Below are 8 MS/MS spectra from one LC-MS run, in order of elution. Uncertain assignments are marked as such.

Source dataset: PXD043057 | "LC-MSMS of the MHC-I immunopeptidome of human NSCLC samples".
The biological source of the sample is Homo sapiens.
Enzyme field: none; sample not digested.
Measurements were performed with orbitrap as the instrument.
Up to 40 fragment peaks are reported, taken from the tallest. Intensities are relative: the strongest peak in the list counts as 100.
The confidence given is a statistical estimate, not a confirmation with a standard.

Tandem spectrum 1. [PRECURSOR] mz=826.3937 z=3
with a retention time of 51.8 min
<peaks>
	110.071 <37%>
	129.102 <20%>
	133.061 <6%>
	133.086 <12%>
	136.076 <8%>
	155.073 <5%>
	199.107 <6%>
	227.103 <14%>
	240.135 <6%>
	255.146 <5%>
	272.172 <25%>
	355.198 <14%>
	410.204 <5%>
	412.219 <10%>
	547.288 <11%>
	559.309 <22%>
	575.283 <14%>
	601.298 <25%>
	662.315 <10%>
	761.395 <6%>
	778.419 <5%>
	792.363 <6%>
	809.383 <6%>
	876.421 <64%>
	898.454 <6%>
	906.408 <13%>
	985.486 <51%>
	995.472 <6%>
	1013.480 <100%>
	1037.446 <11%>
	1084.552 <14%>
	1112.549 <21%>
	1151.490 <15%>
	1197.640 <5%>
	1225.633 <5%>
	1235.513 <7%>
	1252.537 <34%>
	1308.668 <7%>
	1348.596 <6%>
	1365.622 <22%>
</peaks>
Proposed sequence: DQTIRFDHVITNMNNNYEPR (very high)
Precursor mass error: +1.6 ppm
Backbone bonds with an ion: 10 of 19
Fragment matches:
<peaks>
	110.071 <37%> (imm H)
	129.102 <20%> (?)
	133.061 <6%> (?)
	133.086 <12%> (?)
	136.076 <8%> (imm Y)
	155.073 <5%> (?)
	199.107 <6%> (internal-EP-28)
	227.103 <14%> (internal-EP)
	240.135 <6%> (?)
	255.146 <5%> (y2-17)
	272.172 <25%> (y2)
	355.198 <14%> (?)
	410.204 <5%> (?)
	412.219 <10%> (?)
	547.288 <11%> (?)
	559.309 <22%> (?)
	575.283 <14%> (?)
	601.298 <25%> (?)
	662.315 <10%> (?)
	761.395 <6%> (b6)
	778.419 <5%> (?)
	792.363 <6%> (y6)
	809.383 <6%> (?)
	876.421 <64%> (b7)
	898.454 <6%> (?)
	906.408 <13%> (y7)
	985.486 <51%> (a8)
	995.472 <6%> (b8-18)
	1013.480 <100%> (b8)
	1037.446 <11%> (y8)
	1084.552 <14%> (a9)
	1112.549 <21%> (b9)
	1151.490 <15%> (y9)
	1197.640 <5%> (a10)
	1225.633 <5%> (b10)
	1235.513 <7%> (y10-17)
	1252.537 <34%> (y10)
	1308.668 <7%> (b11-18)
	1348.596 <6%> (y11-17)
	1365.622 <22%> (y11)
</peaks>

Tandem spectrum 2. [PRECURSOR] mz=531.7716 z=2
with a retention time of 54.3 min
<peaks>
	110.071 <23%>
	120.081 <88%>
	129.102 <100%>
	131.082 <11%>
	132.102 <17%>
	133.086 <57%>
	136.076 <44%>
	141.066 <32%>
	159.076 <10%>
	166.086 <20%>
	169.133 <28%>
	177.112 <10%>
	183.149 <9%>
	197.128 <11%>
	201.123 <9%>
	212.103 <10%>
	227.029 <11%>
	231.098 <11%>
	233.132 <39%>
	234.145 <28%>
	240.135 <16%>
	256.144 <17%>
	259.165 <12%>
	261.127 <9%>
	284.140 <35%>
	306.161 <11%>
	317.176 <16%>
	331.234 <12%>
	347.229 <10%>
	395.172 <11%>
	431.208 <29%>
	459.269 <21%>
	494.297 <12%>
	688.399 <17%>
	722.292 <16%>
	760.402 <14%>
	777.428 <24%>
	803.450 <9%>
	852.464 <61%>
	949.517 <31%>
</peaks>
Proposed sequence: none found

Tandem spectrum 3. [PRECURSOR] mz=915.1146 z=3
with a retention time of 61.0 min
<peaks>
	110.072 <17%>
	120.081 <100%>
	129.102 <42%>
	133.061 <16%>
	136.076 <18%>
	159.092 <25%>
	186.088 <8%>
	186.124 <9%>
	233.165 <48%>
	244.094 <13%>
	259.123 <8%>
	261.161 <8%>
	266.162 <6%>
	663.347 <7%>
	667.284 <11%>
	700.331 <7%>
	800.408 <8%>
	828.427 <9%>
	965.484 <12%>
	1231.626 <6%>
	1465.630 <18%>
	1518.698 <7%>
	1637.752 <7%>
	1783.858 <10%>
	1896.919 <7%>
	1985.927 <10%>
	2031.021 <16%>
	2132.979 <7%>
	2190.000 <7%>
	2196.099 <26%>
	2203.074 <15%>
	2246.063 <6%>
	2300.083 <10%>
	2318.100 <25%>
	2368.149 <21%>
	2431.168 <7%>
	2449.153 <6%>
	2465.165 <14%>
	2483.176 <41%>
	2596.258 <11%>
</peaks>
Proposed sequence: FLDGDGWTSRWIESKHKSDFGKF (high)
Precursor mass error: +1.1 ppm
Backbone bonds with an ion: 8 of 22
Fragment matches:
<peaks>
	110.072 <17%> (imm H)
	120.081 <100%> (imm F)
	129.102 <42%> (?)
	133.061 <16%> (?)
	136.076 <18%> (?)
	159.092 <25%> (imm W)
	186.088 <8%> (?)
	186.124 <9%> (internal-GK)
	233.165 <48%> (a2)
	244.094 <13%> (?)
	259.123 <8%> (?)
	261.161 <8%> (b2)
	266.162 <6%> (internal-KH)
	663.347 <7%> (?)
	667.284 <11%> (?)
	700.331 <7%> (y6)
	800.408 <8%> (?)
	828.427 <9%> (y7)
	965.484 <12%> (y8)
	1231.626 <6%> (?)
	1465.630 <18%> (?)
	1518.698 <7%> (?)
	1637.752 <7%> (?)
	1783.858 <10%> (?)
	1896.919 <7%> (?)
	1985.927 <10%> (?)
	2031.021 <16%> (?)
	2132.979 <7%> (?)
	2190.000 <7%> (?)
	2196.099 <26%> (y18)
	2203.074 <15%> (?)
	2246.063 <6%> (b19)
	2300.083 <10%> (?)
	2318.100 <25%> (?)
	2368.149 <21%> (y20)
	2431.168 <7%> (?)
	2449.153 <6%> (?)
	2465.165 <14%> (y21-18)
	2483.176 <41%> (y21)
	2596.258 <11%> (y22)
</peaks>

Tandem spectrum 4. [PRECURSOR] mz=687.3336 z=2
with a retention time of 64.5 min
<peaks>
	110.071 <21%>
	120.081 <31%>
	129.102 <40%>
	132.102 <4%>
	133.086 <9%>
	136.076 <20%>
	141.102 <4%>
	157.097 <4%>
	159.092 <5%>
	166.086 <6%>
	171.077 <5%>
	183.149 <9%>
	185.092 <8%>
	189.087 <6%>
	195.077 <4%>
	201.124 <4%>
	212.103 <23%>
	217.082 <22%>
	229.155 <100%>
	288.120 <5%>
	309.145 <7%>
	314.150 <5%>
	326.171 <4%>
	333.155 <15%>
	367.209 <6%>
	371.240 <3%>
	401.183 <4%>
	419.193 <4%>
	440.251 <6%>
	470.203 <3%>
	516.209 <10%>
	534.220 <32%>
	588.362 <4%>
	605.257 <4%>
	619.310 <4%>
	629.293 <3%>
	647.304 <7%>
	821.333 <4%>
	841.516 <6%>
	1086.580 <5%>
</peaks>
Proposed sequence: TDAPSFSDIPNPI (high)
Precursor mass error: +1.2 ppm
Backbone bonds with an ion: 6 of 12
Fragment matches:
<peaks>
	110.071 <21%> (?)
	120.081 <31%> (imm F)
	129.102 <40%> (?)
	132.102 <4%> (y1)
	133.086 <9%> (?)
	136.076 <20%> (?)
	141.102 <4%> (?)
	157.097 <4%> (?)
	159.092 <5%> (?)
	166.086 <6%> (?)
	171.077 <5%> (?)
	183.149 <9%> (?)
	185.092 <8%> (?)
	189.087 <6%> (a2)
	195.077 <4%> (?)
	201.124 <4%> (?)
	212.103 <23%> (?)
	217.082 <22%> (b2)
	229.155 <100%> (y2)
	288.120 <5%> (b3)
	309.145 <7%> (?)
	314.150 <5%> (?)
	326.171 <4%> (y3-17)
	333.155 <15%> (?)
	367.209 <6%> (?)
	371.240 <3%> (?)
	401.183 <4%> (?)
	419.193 <4%> (internal-PSFS)
	440.251 <6%> (y4)
	470.203 <3%> (?)
	516.209 <10%> (?)
	534.220 <32%> (internal-PSFSD)
	588.362 <4%> (?)
	605.257 <4%> (?)
	619.310 <4%> (?)
	629.293 <3%> (?)
	647.304 <7%> (internal-PSFSDI)
	821.333 <4%> (b8)
	841.516 <6%> (?)
	1086.580 <5%> (?)
</peaks>

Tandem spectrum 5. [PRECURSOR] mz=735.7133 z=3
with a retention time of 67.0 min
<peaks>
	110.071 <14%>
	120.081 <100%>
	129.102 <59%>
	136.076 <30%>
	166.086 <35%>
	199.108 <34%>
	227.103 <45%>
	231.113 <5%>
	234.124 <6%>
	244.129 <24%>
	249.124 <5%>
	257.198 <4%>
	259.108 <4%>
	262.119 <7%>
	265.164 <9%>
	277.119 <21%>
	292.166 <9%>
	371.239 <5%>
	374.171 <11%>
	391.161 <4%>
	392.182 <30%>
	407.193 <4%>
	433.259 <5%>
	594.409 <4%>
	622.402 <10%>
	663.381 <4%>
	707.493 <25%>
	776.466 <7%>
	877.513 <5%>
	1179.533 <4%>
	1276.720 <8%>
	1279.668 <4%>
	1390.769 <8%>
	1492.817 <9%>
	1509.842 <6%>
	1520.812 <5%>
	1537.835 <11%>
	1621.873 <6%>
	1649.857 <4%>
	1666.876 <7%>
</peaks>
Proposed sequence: SGVYKKLTGKDVNFEFPEF (very high)
Precursor mass error: +1.2 ppm
Backbone bonds with an ion: 11 of 18
Fragment matches:
<peaks>
	110.071 <14%> (?)
	120.081 <100%> (imm F)
	129.102 <59%> (?)
	136.076 <30%> (imm Y)
	166.086 <35%> (y1)
	199.108 <34%> (internal-PE-28)
	227.103 <45%> (internal-PE)
	231.113 <5%> (?)
	234.124 <6%> (internal-NF-28)
	244.129 <24%> (b3)
	249.124 <5%> (?)
	257.198 <4%> (internal-KK)
	259.108 <4%> (?)
	262.119 <7%> (internal-NF)
	265.164 <9%> (?)
	277.119 <21%> (y2-18)
	292.166 <9%> (internal-YK)
	371.239 <5%> (?)
	374.171 <11%> (y3-18)
	391.161 <4%> (internal-NFE)
	392.182 <30%> (y3)
	407.193 <4%> (b4)
	433.259 <5%> (?)
	594.409 <4%> (?)
	622.402 <10%> (?)
	663.381 <4%> (b6)
	707.493 <25%> (?)
	776.466 <7%> (b7)
	877.513 <5%> (b8)
	1179.533 <4%> (?)
	1276.720 <8%> (b12)
	1279.668 <4%> (?)
	1390.769 <8%> (b13)
	1492.817 <9%> (?)
	1509.842 <6%> (a14)
	1520.812 <5%> (b14-17)
	1537.835 <11%> (b14)
	1621.873 <6%> (?)
	1649.857 <4%> (b15-17)
	1666.876 <7%> (b15)
</peaks>

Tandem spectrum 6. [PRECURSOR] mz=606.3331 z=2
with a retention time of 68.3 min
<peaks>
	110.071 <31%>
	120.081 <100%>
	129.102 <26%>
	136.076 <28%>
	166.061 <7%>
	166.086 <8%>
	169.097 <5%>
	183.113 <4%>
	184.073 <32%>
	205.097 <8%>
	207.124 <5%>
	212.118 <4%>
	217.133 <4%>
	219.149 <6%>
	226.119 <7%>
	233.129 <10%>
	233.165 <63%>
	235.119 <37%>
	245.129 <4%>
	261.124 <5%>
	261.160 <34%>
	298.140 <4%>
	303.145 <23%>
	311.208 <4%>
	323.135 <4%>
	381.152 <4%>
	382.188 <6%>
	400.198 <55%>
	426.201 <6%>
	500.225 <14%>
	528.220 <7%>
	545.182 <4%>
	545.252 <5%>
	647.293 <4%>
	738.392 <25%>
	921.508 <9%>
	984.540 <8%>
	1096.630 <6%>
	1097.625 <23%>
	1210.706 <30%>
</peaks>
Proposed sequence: IFVNPAGIPHF (high)
Precursor mass error: +1.5 ppm
Backbone bonds with an ion: 5 of 10
Fragment matches:
<peaks>
	110.071 <31%> (imm H)
	120.081 <100%> (imm F)
	129.102 <26%> (?)
	136.076 <28%> (?)
	166.061 <7%> (?)
	166.086 <8%> (y1)
	169.097 <5%> (internal-PA)
	183.113 <4%> (?)
	184.073 <32%> (?)
	205.097 <8%> (?)
	207.124 <5%> (internal-PH-28)
	212.118 <4%> (?)
	217.133 <4%> (?)
	219.149 <6%> (?)
	226.119 <7%> (internal-PAG)
	233.129 <10%> (?)
	233.165 <63%> (a2)
	235.119 <37%> (internal-PH)
	245.129 <4%> (?)
	261.124 <5%> (?)
	261.160 <34%> (b2)
	298.140 <4%> (?)
	303.145 <23%> (y2)
	311.208 <4%> (?)
	323.135 <4%> (?)
	381.152 <4%> (?)
	382.188 <6%> (y3-18)
	400.198 <55%> (y3)
	426.201 <6%> (?)
	500.225 <14%> (?)
	528.220 <7%> (?)
	545.182 <4%> (?)
	545.252 <5%> (?)
	647.293 <4%> (?)
	738.392 <25%> (y7)
	921.508 <9%> (?)
	984.540 <8%> (?)
	1096.630 <6%> (?)
	1097.625 <23%> (?)
	1210.706 <30%> (?)
</peaks>

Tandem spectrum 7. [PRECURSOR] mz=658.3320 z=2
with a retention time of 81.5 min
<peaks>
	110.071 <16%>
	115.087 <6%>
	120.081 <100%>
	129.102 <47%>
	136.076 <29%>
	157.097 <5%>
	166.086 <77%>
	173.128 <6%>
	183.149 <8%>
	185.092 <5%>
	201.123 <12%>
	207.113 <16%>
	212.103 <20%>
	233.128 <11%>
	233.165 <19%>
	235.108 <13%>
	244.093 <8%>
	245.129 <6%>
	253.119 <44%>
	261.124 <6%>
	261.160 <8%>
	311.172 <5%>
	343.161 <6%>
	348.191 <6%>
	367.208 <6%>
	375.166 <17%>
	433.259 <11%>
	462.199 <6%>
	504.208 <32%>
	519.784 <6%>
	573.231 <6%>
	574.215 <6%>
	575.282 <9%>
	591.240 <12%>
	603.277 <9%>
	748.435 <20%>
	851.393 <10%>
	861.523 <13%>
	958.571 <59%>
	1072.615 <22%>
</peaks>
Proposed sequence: IFSPYNEVLSF (high)
Precursor mass error: -0.1 ppm
Backbone bonds with an ion: 5 of 10
Fragment matches:
<peaks>
	110.071 <16%> (?)
	115.087 <6%> (?)
	120.081 <100%> (imm F)
	129.102 <47%> (?)
	136.076 <29%> (imm Y)
	157.097 <5%> (internal-SP-28)
	166.086 <77%> (y1)
	173.128 <6%> (internal-LS-28)
	183.149 <8%> (?)
	185.092 <5%> (internal-SP)
	201.123 <12%> (internal-LS)
	207.113 <16%> (?)
	212.103 <20%> (?)
	233.128 <11%> (internal-PY-28)
	233.165 <19%> (a2)
	235.108 <13%> (y2-18)
	244.093 <8%> (internal-NE)
	245.129 <6%> (?)
	253.119 <44%> (y2)
	261.124 <6%> (internal-PY)
	261.160 <8%> (b2)
	311.172 <5%> (?)
	343.161 <6%> (internal-NEV)
	348.191 <6%> (b3)
	367.208 <6%> (?)
	375.166 <17%> (internal-PYN)
	433.259 <11%> (?)
	462.199 <6%> (internal-SPYN)
	504.208 <32%> (internal-PYNE)
	519.784 <6%> (?)
	573.231 <6%> (?)
	574.215 <6%> (?)
	575.282 <9%> (?)
	591.240 <12%> (?)
	603.277 <9%> (internal-PYNEV)
	748.435 <20%> (?)
	851.393 <10%> (b7)
	861.523 <13%> (?)
	958.571 <59%> (?)
	1072.615 <22%> (?)
</peaks>
Likely co-fragmented peptide: FPNPLAERIIF, charge 2, m/z 658.87; its peaks: 245.129: b2; 748.435: y6; 861.523: y7; 958.571: y8; 1072.615: y9

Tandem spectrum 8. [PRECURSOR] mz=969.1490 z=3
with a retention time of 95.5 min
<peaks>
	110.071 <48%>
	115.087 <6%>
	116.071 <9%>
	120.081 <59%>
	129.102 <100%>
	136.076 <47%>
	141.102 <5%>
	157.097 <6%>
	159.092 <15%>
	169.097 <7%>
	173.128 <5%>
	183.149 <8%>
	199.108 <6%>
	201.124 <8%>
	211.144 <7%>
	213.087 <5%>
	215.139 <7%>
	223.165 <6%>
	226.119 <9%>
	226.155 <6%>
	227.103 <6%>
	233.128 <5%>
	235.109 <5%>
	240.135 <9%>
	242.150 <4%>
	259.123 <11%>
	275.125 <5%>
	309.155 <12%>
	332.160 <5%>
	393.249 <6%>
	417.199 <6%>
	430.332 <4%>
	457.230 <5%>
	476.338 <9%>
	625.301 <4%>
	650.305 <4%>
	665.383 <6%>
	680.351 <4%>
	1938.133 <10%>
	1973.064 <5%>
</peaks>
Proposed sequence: no confident match